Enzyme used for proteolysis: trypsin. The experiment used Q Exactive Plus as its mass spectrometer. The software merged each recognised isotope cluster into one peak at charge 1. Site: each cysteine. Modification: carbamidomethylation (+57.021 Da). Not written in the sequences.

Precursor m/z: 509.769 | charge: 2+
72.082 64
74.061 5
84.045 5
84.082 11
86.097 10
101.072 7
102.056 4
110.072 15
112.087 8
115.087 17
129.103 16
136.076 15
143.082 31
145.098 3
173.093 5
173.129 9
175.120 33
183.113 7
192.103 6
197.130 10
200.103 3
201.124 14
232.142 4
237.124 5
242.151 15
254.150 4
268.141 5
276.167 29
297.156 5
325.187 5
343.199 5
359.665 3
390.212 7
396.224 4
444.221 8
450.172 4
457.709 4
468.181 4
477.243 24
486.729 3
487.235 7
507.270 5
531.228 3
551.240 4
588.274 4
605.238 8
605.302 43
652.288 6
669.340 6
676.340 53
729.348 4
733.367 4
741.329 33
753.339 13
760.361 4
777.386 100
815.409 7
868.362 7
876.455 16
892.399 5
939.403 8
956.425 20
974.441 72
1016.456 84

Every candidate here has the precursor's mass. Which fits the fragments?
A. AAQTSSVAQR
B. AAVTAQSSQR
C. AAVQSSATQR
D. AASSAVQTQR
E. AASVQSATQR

The answer is B. Per candidate, the matched b and y ions number 3 for A, 10 for B, 5 for C, 3 for D and 3 for E.

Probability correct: 99%
Fragment assignments: Imm-V (72.082) | Imm-T (74.061) | Imm-Q-NH3 (84.045) | Imm-Q (101.072) | Imm-R-NH3 (112.087) | a2 (115.087) | b2 (143.082) | int(TA-CO) (145.098) | int(TA) (173.093) | int(VT-CO) (173.129) | y1 (175.120) | int(VT-H2O) (183.113) | int(AQ) (200.103) | int(VT) (201.124) | b3 (242.151) | b4-H2O (325.187) | b4 (343.199) | y3 (390.212) | b5-H2O (396.224) | y4 (477.243) | y5-NH3 (588.274) | y5 (605.302) | y6 (676.340) | y7-NH3 (760.361) | y7 (777.386) | y8 (876.455)